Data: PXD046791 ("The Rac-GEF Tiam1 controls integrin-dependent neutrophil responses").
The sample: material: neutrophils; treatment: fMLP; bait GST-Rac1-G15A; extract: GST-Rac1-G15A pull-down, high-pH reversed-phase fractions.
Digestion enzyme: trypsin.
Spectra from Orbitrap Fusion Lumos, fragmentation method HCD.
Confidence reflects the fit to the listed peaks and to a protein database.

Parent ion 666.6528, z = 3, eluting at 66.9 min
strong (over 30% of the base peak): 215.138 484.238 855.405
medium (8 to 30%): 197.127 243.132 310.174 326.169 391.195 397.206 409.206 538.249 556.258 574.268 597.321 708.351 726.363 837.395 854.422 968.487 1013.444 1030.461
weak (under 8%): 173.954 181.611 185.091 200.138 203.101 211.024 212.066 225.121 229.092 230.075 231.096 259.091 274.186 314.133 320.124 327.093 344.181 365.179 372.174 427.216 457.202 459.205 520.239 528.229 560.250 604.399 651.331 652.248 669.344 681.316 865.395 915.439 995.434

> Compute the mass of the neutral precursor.
A neutral mass of 1996.937 Da follows from (m/z − 1.00728) × 3.

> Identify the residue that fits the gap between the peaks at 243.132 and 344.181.
The distance between the peaks is 101.049, which fits the residue mass of threonine (T), 101.048.

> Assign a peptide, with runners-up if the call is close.
ELTTEIDNNIEQ[Deamidated]ISSYK
Match confidence: firm

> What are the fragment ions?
[(310.174, "y_2+"), (397.206, "y_3+"), (484.238, "y_4+"), (597.321, "y_5+"), (726.363, "y_6+"), (855.405, "y_7+"), (968.487, "y_8+"), (243.132, "b_2+"), (344.181, "b_3+"), (574.268, "b_5+"), (1030.461, "b_9+"), (708.351, "y_6-H2O+"), (837.395, "y_7-H2O+"), (225.121, "b_2-H2O+"), (326.169, "b_3-H2O+"), (427.216, "b_4-H2O+"), (556.258, "b_5-H2O+"), (669.344, "b_6-H2O+"), (1013.444, "b_9-NH3+"), (215.138, "a_2+"), (185.091, "int(TT-H2O)"), (203.101, "int(TT)"), (229.092, "int(NN)"), (230.075, "int(DN)"), (231.096, "int(TE)"), (259.091, "int(EQ[Deamidated])"), (372.174, "int(IEQ[Deamidated])"), (457.202, "int(IDNN)"), (459.205, "int(TEID)")]

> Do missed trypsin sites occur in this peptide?
It has none.

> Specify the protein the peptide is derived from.
Keratin, type I cytoskeletal 10 (KRT10, P13645, Homo sapiens), residues 346 to 362.

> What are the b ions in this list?
b2, b3, b5 and b9.

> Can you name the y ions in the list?
y2, y3, y4, y5, y6, y7 and y8.